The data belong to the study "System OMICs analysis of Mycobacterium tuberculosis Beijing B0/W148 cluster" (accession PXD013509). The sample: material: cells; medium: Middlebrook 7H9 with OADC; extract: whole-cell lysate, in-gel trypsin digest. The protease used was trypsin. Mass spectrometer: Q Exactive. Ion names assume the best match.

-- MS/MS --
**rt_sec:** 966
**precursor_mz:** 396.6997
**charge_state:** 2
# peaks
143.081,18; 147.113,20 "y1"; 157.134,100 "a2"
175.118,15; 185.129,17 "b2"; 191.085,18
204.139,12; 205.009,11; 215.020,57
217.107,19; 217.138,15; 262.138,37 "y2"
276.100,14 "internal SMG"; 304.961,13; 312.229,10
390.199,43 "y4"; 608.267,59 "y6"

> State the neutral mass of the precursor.
Neutral mass = 2 × (m/z − 1.00728) = 791.385 Da.

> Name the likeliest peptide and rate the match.
* ALSMGADK, confident

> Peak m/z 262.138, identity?
m/z 262.138 = y2; the last 2 residues (DK), charge 1+.

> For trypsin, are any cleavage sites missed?
Zero.

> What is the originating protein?
Electron transfer flavoprotein subunit beta (etfB, P9WNG7), residues 80 to 87.